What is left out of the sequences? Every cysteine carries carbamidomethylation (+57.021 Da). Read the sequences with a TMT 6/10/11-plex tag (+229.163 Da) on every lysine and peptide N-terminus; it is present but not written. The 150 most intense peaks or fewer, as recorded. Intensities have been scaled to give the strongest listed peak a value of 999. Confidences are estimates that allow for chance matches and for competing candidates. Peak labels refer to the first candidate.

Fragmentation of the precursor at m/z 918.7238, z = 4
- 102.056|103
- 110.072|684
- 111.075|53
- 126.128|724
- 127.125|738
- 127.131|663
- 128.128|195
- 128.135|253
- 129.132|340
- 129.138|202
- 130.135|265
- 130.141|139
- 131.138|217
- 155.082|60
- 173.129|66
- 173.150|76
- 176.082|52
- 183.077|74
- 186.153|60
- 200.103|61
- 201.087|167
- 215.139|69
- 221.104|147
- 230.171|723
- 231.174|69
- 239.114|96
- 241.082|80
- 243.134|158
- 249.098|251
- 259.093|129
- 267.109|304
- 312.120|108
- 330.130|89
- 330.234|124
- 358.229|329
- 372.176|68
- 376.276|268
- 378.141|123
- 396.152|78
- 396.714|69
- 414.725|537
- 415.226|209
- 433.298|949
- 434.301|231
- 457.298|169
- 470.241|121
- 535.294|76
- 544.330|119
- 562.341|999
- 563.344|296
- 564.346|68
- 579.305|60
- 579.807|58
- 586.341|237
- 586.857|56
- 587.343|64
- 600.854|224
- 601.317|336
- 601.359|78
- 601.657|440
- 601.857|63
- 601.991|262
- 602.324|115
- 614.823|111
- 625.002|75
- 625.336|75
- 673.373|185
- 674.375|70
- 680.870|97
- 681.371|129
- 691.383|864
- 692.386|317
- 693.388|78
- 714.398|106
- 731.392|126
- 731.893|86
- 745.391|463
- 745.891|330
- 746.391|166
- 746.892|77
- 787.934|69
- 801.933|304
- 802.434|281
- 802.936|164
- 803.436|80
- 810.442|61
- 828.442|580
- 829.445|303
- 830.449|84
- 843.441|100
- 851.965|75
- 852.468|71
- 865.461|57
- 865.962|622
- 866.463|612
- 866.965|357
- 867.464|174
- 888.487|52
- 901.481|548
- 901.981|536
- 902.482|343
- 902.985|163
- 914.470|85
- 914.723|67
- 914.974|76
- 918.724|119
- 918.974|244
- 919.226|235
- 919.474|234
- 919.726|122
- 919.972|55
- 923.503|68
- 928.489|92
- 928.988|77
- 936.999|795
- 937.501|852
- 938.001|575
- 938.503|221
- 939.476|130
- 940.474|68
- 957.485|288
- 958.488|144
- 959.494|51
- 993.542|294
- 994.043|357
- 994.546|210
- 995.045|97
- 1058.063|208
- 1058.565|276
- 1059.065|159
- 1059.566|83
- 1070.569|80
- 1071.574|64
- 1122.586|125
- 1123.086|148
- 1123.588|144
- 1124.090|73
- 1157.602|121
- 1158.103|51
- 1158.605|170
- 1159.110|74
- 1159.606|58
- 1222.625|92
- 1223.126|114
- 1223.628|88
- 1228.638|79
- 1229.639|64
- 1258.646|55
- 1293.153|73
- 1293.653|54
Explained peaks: 562.341 = y3 | 433.298 = y2 | 691.383 = y4 | 937.501 = b12++ iso1 | 936.999 = b12++ | 127.125 = tag reporter | 126.128 = tag reporter | 230.171 = whole tag | 110.072 = immonium H | 127.131 = tag reporter | 865.962 = b10++ | 866.463 = b10++ iso1 | 828.442 = y5 | 938.001 = b12++ iso2 | 901.481 = b11++ | 414.725 = y5++ | 901.981 = b11++ iso1 | 745.391 = b8++ | 866.965 = b10++ iso2 | 994.043 = b13++ iso1 | 902.482 = b11++ iso2 | 129.132 = tag reporter | 745.891 = b8++ iso1 | 358.229 = b1 | 692.386 = y4 iso1 | 267.109 = int EH | 801.933 = b9++ | 829.445 = y5 iso1 | 563.344 = y3 iso1 | 993.542 = b13++ | 957.485 = y6 | 802.434 = b9++ iso1 | 1058.565 = b14++ iso1 | 376.276 = y1 | 130.135 = tag reporter | 128.135 = tag reporter | 249.098 = int EH-H2O | 918.974 = parent++++ iso1 | 586.341 = b3 | 919.226 = parent++++ iso2 | 919.474 = parent++++ iso3 | 434.301 = y2 iso1 | 600.854 = b6++ | 938.503 = b12++ iso3 | 131.138 = tag reporter | 994.546 = b13++ iso2 | 415.226 = y5++ iso1 | 1058.063 = b14++ | 129.138 = tag reporter | 128.128 = tag reporter | 673.373 = y4-H2O | 867.464 = b10++ iso3 | 1158.605 = y8 iso1 | 457.298 = b2 | 201.087 = int EA | 746.391 = b8++ iso2 | 802.936 = b9++ iso2 | 902.985 = b11++ iso3 | 1059.065 = b14++ iso2 | 243.134 = int EL | 1123.086 = b15++ iso1 | 958.488 = y6 iso1 | 1123.588 = b15++ iso2 | 130.141 = tag reporter | 939.476 = y6-H2O | 681.371 = b7++ iso1 | 259.093 = int EE | 1122.586 = b15++ | 330.234 = a1 | 378.141 = int EHE-H2O | 1157.602 = y8 | 470.241 = y6-H2O++ | 544.330 = y3-H2O | 918.724 = parent++++ | 1223.126 = b17++ iso1 | 614.823 = y9++ | 312.120 = int EEA-H2O | 714.398 = b4 | 102.056 = immonium E | 843.441 = b5 | 680.870 = b7++ | 995.045 = b13++ iso3 | 239.114 = int EH-CO | 928.489 = b12-NH3++ | 1222.625 = b17++ | 330.130 = int EEA | 1223.628 = b17++ iso2 | 914.470 = parent-NH3++++ | 830.449 = y5 iso2 | 1059.566 = b14++ iso3 | 241.082 = int EE-H2O | 1070.569 = y7 | 803.436 = b9++ iso3 | 1228.638 = y9 | 601.359 = b6++ iso1 | 693.388 = y4 iso2 | 396.152 = int EHE | 928.988 = b12-NH3++ iso1 | 746.892 = b8++ iso3 | 914.974 = parent-NH3++++ iso2 | 183.077 = int EA-H2O | 1124.090 = b15++ iso3 | 674.375 = y4-H2O iso1 | 231.174 = whole tag iso1 | 215.139 = int EL-CO | 940.474 = y6-H2O iso1 | 372.176 = int LEE | 564.346 = y3 iso2 | 914.723 = parent-NH3++++ iso1 | 1229.639 = y9 iso1 | 587.343 = b3 iso1 | 1071.574 = y7 iso1 | 601.857 = b6++ iso2 | 200.103 = int QA | 579.305 = y8++ | 1159.606 = y8 iso2 | 579.807 = y8++ iso1 | 111.075 = immonium H iso1 | 959.494 = y6 iso2
Putative peptide: QVEQEKCELQAALEEAEASLEHEEGK (prob. 0.50); or QVEQEKCEIQAALEEAEASLEHEEGK (prob. 0.50)
Mass alone cannot separate the I and L versions.
Precursor neutral mass: 3670.866 Da

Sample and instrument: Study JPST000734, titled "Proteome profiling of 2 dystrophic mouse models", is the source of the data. Sample: Mus musculus. The digest was prepared with trypsin. Setup: Q Exactive, HCD.